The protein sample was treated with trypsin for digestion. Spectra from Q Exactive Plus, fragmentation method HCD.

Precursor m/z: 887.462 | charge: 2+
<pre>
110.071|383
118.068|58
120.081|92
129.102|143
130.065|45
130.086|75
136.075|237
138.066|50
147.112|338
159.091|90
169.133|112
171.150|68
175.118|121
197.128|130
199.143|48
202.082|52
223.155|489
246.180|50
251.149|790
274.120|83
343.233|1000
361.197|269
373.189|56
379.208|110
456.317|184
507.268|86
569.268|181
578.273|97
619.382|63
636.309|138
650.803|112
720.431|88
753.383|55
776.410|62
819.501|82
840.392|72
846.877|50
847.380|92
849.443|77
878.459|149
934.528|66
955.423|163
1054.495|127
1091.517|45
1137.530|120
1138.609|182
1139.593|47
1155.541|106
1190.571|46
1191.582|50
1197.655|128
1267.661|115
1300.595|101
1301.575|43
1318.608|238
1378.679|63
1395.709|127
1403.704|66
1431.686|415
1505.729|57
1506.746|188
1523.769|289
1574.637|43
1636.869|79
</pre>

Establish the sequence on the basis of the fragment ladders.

Taking the precursor at m/z 887.462 with its charge of 2+, we get a neutral mass of 1772.909 Da.

y ions read from the C-terminal end; the starting point is water plus a proton (19.018):
y1 147.112: +128.094 = K
y2 246.180: +99.068 = V
y3 343.233: +97.053 = P
y4 456.317: +113.084 = L/I
y5 619.382: +163.065 = Y
y6 720.431: +101.049 = T
y7 819.501: +99.070 = V
y8 934.528: +115.027 = D
y10 1138.609: +204.081 = a mass that would fit F + G
y11 1267.661: +129.052 = E
y12 1395.709: +128.048 = Q
y13 1523.769: +128.060 = Q
y14 1636.869: +113.100 = L/I
From the end of the y ladder to the whole peptide (MH+): 137.05 = H

Here is the b series, read from the N-terminus and starting from a proton (1.007):
b2 251.149: +250.142 = a mass that would fit H + L/I
b3 379.208: +128.059 = Q
b4 507.268: +128.060 = Q
b5 636.309: +129.041 = E
b7 840.392: +204.083 = a mass that would fit F + G
b8 955.423: +115.031 = D
b9 1054.495: +99.072 = V
b10 1155.541: +101.046 = T
b11 1318.608: +163.067 = Y
b12 1431.686: +113.078 = L/I
Gap from the last b ion to MH+ - H2O: 324.22 = an unassigned stretch

Sequence with mass gaps: HLQQE[204.083 Da]DVTYLPVK. L is written for L/I.

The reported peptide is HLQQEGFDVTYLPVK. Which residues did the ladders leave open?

204.083: GF, 204.090 by calculation
Its calculated mass is 1772.910 Da, and the precursor gives 1772.909.

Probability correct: 99%
Interpreted peaks:
| m/z | ion |
|---|---|
| 343.233 | y3 |
| 251.149 | b2 |
| 223.155 | a2 |
| 1431.686 | b12 |
| 110.071 | imm(H) |
| 147.112 | y1 |
| 1523.769 | y13 |
| 361.197 | b3-H2O |
| 1318.608 | b11 |
| 136.075 | imm(Y) |
| 1506.746 | y13-NH3 |
| 456.317 | y4 |
| 1138.609 | y10 |
| 569.268 | b10-H2O²⁺ |
| 955.423 | b8 |
| 878.459 | parent-H2O²⁺ |
| 129.102 | y1-H2O |
| 636.309 | b5 |
| 197.128 | internal PV |
| 1054.495 | b9 |
| 1395.709 | y12 |
| 1137.530 | b10-H2O |
| 1267.661 | y11 |
| 169.133 | internal PV-CO |
| 650.803 | b11-H2O²⁺ |
| 379.208 | b3 |
| 1155.541 | b10 |
| 1300.595 | b11-H2O |
| 578.273 | b10²⁺ |
| 120.081 | imm(F) |
| 720.431 | y6 |
| 507.268 | b4 |
| 819.501 | y7 |
| 1636.869 | y14 |
| 130.086 | y1-NH3 |
| 840.392 | b7 |
| 934.528 | y8 |
| 619.382 | y5 |
| 1378.679 | y12-NH3 |
| 753.383 | y13-H2O²⁺ |
| 246.180 | y2 |
| 1301.575 | b11-NH3 |